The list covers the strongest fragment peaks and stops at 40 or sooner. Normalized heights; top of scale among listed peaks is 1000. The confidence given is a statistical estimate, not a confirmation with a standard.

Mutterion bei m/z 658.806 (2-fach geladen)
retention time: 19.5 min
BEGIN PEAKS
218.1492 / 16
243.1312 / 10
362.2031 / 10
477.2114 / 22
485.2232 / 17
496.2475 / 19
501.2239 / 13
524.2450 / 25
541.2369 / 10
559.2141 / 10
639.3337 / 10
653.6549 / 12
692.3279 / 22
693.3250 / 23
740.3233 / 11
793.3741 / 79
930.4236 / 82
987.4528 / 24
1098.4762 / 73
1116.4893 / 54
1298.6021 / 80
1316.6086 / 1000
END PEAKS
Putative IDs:
1. SIEGHTDNTGSAK	0.99
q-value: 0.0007; Peptide ends: one end was not made by the enzyme
Interpreted peaks: y2 (218.1492) | y4 (362.2031) | y7 (692.3279) | y8 (793.3741) | y9 (930.4236) | y10 (987.4528) | y11 (1116.4893) | b5 (524.2450) | b7 (740.3233) | y10-H2O(2+) (485.2232) | y11-H2O (1098.4762) | b11-H2O(2+) (541.2369) | a5 (496.2475) | precursor (1316.6086)

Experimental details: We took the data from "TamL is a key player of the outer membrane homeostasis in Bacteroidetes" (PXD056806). The sample was obtained from Flavobacterium johnsoniae. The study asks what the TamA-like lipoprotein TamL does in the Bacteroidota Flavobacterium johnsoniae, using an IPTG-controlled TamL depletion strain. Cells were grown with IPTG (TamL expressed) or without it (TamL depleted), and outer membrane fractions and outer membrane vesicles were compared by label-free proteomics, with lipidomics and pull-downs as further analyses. The peptides come from proteins digested with trypsin. Mass spectrometer used: timsTOF Pro.